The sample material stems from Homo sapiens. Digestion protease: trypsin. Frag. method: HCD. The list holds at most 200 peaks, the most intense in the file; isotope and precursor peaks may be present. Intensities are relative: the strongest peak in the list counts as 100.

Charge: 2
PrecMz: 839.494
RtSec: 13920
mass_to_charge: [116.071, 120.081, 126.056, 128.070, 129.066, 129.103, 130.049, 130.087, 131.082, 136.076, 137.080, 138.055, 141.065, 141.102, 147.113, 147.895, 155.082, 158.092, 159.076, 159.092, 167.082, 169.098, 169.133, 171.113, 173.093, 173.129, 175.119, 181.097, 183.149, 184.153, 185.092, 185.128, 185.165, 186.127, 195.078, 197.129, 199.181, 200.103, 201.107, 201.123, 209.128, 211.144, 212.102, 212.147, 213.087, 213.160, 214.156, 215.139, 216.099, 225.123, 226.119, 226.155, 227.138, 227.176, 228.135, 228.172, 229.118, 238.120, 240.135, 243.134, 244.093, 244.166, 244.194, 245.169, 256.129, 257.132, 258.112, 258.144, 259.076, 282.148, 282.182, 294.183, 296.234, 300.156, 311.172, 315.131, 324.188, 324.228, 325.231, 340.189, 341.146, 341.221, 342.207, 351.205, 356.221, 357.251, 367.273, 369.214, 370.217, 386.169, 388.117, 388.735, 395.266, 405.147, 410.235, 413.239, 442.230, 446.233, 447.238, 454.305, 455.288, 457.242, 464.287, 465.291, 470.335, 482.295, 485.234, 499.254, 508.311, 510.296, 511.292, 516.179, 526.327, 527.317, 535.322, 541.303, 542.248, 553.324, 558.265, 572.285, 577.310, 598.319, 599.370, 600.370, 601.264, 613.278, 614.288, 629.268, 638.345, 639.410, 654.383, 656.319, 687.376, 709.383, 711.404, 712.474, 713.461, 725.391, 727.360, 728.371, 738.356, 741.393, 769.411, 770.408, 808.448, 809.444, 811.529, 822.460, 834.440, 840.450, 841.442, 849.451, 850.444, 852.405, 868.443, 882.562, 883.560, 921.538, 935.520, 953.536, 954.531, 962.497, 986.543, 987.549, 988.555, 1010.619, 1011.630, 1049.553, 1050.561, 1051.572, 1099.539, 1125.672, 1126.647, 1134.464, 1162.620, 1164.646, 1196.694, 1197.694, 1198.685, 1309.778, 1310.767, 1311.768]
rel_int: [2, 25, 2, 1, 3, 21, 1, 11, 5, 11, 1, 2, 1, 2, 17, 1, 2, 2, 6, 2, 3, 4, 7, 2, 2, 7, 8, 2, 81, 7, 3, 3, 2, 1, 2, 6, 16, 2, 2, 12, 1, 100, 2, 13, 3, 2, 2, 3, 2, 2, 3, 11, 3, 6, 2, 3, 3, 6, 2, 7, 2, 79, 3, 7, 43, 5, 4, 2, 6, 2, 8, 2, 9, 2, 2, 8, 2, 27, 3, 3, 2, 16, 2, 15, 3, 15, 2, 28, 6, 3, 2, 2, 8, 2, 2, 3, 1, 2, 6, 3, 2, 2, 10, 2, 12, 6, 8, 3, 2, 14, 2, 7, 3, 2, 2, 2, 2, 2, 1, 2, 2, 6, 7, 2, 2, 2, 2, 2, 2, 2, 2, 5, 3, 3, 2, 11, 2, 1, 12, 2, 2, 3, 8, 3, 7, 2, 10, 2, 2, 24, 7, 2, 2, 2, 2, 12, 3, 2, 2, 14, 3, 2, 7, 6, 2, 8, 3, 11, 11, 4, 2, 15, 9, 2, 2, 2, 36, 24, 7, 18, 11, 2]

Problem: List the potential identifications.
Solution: SAPLIADQAVLQ(deam)LLPK
ID confidence: 99%

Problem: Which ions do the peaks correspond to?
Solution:
y2: 244.166
b3: 256.129
y11: 1196.694
b4: 369.214
int. PLI: 324.228
y11 isotope: 1197.694
y1-H2O: 129.103
y12: 1309.778
y1: 147.113
a4: 341.221
b4-H2O: 351.205
y10: 1125.672
y3: 357.251
int. PLIAD: 510.296
y4: 470.335
y8: 882.562
y6: 712.474
y2-H2O: 226.155
y1-NH3: 130.087
b5-H2O: 464.287
y7: 811.529
int. APL: 282.182
y9: 1010.619
int. ADQ: 315.131
int. APLI: 395.266
y5: 599.370
y2 isotope: 245.169
b5: 482.295
b4 isotope: 370.217
b2: 159.076
b3-H2O: 238.120
b3 isotope: 257.132
a2: 131.082
int. LIAD: 413.239
int. LQ(deam)L: 356.221
a5: 454.305
y8 isotope: 883.560
y9 isotope: 1011.630
int. PLI isotope: 325.231
int. ADQA: 386.169
y2-NH3: 227.138
b9-H2O: 849.451
int. VLQ(deam)L: 455.288
a3: 228.135
y5 isotope: 600.370
b6-H2O: 535.322
b6: 553.324
b5-H2O isotope: 465.291
int. IAD: 300.156
b2-H2O: 141.065

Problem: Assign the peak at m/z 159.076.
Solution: Peak m/z 159.076 -> b2: the first 2 residues (SA), charge 1+.

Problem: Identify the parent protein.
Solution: Neutral cholesterol ester hydrolase 1 (NCEH1, Q6PIU2), residues 324 to 339.